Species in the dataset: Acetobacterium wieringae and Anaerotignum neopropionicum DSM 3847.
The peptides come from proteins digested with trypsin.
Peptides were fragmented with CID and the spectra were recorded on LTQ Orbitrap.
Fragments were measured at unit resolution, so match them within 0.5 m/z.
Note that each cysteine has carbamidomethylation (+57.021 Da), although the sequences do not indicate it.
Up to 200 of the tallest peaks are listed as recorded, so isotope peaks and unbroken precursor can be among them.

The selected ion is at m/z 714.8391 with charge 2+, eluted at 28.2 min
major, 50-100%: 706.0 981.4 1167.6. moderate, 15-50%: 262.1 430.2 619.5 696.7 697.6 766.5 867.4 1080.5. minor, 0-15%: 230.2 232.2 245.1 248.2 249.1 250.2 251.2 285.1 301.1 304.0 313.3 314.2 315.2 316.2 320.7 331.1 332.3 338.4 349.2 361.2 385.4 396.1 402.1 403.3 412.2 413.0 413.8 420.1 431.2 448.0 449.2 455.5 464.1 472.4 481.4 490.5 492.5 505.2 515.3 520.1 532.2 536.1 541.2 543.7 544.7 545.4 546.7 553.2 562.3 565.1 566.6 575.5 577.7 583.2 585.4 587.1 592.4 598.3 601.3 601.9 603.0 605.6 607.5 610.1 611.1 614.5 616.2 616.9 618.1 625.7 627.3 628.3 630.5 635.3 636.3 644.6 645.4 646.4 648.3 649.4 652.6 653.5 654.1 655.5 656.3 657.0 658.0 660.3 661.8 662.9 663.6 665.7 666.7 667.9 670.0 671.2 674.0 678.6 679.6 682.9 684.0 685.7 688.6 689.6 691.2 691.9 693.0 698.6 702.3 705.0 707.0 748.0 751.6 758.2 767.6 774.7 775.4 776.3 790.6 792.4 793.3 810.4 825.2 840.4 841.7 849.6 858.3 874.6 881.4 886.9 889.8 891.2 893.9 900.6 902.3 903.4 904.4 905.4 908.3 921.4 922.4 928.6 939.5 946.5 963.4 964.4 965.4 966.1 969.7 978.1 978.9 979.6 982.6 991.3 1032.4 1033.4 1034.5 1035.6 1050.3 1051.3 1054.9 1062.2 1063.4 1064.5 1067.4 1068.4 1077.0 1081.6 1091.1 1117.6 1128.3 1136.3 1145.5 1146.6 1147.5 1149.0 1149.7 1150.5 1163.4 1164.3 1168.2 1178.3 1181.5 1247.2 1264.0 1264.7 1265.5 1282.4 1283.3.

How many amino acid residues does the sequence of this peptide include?
12 residues in total.

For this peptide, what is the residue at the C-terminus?
That is lysine (K).

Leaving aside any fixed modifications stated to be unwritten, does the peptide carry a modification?
Yes, specifically oxidation on M2.

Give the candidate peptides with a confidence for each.
#1 NM[Oxidation]SVNTFEEITK, 99%

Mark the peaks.
m/z 245.1: b2-NH3
m/z 248.2: y2
m/z 262.1: b2
m/z 331.1: b3-H2O
m/z 349.2: b3
m/z 361.2: y3
m/z 430.2: b4-H2O
m/z 448.0: b4
m/z 449.2: b4 iso1
m/z 490.5: y4
m/z 562.3: b5
m/z 619.5: y5
m/z 635.3: a6
m/z 645.4: b6-H2O
m/z 646.4: b6-NH3
m/z 706.0: precursor-H2O++
m/z 766.5: y6
m/z 767.6: y6 iso1
m/z 792.4: b7-H2O
m/z 810.4: b7
m/z 867.4: y7
m/z 921.4: b8-H2O
m/z 922.4: b8-NH3
m/z 963.4: y8-H2O
m/z 981.4: y8
m/z 1050.3: b9-H2O
m/z 1051.3: b9-NH3
m/z 1068.4: b9
m/z 1080.5: y9
m/z 1081.6: y9 iso1
m/z 1149.7: y10-H2O
m/z 1163.4: b10-H2O
m/z 1167.6: y10
m/z 1181.5: b10
m/z 1282.4: b11
m/z 1283.3: b11 iso1

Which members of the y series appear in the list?
y2, y3, y4, y5, y6, y7, y8, y9 and y10.

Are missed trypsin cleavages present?
No missed sites.